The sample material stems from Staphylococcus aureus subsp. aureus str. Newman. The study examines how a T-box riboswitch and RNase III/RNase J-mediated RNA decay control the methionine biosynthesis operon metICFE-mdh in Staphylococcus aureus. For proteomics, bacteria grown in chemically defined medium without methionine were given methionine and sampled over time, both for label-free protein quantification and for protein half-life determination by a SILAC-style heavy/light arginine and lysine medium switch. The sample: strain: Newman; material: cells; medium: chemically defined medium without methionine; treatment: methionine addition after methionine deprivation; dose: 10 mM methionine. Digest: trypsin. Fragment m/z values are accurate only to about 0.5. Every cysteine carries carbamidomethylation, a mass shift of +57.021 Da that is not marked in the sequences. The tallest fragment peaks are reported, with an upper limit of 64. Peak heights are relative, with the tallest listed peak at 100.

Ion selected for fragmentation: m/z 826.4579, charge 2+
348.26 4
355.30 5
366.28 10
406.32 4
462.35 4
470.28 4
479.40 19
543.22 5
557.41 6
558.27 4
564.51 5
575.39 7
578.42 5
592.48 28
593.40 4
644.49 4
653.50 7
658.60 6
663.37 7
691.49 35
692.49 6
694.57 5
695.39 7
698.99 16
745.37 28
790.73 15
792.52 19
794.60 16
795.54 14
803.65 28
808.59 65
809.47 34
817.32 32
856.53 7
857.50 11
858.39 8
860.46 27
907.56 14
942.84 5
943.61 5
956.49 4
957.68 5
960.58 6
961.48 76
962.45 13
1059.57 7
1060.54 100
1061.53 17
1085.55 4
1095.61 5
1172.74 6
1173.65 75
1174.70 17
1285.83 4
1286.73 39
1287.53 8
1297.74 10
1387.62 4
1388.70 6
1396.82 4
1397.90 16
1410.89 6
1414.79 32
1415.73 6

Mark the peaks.
y3 +LSK(+8.01) (355.30), y4 +D (470.28), y5 +S (557.41), y7 +ST (745.37), y8 +D (860.46), y9 +T (961.48), y10 +V (1060.54), y11 +I (1173.65), y12 +I (1286.73), y13 +Q (1414.79), b3 +TK(+8.01)Q (366.28), b4 +I (479.40), b5 +I (592.48), b6 +V (691.49), b7 +T (792.52), b8 +D (907.56), b10 +ST (1095.61), b12 +SD (1297.74), b13 +L (1410.89), y9-H2O (943.61), y13-H2O (1396.82), y13-H2O^2 (698.99), b3-H2O (348.26), b4-NH3 (462.35), b5-NH3 (575.39), a5 (564.51), precursor-H2O^2 (817.32), b5+i (593.40), b6+i (692.49), y9+i (962.45), y10+i (1061.53), y11+i (1174.70), y12+i (1287.53), y13+i (1415.73)

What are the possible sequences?
TK(+8.01)QIIVTDSTSDLSK(+8.01)
ID confidence: 99%
Other possibilities: none

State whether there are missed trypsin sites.
The peptide contains none.

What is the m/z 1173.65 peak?
That peak, m/z 1173.65, is y11: the last 11 residues (IVTDSTSDLSK), charge 1+.

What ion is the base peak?
The identity of the m/z 1060.54 peak is y10: the last 10 residues (VTDSTSDLSK), charge 1+.

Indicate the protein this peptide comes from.
DegV domain-containing protein SAV1425 (SAV1425, P67370), residues 2 to 16.